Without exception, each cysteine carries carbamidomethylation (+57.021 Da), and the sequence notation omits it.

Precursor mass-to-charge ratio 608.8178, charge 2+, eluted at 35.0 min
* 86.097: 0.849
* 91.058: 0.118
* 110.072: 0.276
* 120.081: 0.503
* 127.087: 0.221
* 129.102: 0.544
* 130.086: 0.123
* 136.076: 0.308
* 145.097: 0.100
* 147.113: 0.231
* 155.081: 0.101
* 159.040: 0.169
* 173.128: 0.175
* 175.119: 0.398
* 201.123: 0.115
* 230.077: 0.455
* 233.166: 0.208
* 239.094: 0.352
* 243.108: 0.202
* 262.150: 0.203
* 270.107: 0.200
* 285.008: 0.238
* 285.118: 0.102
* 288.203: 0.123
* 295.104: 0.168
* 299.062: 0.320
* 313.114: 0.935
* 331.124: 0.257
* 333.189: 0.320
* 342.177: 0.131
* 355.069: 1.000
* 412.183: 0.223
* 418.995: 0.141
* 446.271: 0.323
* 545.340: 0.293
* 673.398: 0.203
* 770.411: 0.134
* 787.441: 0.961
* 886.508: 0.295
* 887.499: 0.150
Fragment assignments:
  175.119 y1+ +R
  262.150 y2+ +S
  333.189 y3+ +A
  446.271 y4+ +L
  545.340 y5+ +V
  673.398 y6+ +Q
  787.441 y7+ +N
  886.508 y8+ +V
  159.040 b1+ +[Carbamyl]-D
  230.077 b2+ +A
  331.124 b3+ +T
  770.411 y7-NH3+
  313.114 b3-H2O+
  412.183 b4-H2O+
  173.128 internal TV-CO
  201.123 internal TV
  243.108 internal NQ
  342.177 internal VNQ
  86.097 immonium L/I
First choice: [Carbamyl]-DATVNQVLASR
How sure: confident, 99%
PTMs: carbamylation on the N-terminus | Precursor mass error: +0.2 ppm | Cleavages seen: 10 of 10 | Protein's organism: Homo sapiens | Neutral mass: 1215.621 Da | Order not shown by the fragments: none

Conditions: The sample analysed here came from Homo sapiens. MS/MS fragmentation: HCD.